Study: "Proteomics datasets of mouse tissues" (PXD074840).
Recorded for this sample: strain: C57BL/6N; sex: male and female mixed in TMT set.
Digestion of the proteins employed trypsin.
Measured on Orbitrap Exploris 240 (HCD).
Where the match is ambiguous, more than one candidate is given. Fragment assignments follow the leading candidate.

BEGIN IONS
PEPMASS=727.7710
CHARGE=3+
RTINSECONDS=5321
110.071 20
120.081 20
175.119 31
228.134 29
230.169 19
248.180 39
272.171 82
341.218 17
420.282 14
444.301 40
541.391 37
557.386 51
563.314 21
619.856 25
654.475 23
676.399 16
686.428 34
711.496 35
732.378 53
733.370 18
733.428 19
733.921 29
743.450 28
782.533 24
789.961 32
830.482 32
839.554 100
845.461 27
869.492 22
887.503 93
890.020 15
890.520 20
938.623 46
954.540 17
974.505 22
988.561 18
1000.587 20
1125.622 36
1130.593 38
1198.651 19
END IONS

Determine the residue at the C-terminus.
It is arginine (R).

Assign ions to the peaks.
175.119: y1; 732.378: y6; 845.461: y7; 974.505: y8; 1130.593: y10; 541.391: b3; 654.475: b4; 711.496: b5; 782.533: b6; 839.554: b7; 938.623: b8; 228.134: internal-AGV; 341.218: internal-VIGA; 230.169: intact tag

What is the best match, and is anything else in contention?
1) [TMT6plex]-LVVIGAGVIGVELGSVWQR [99%]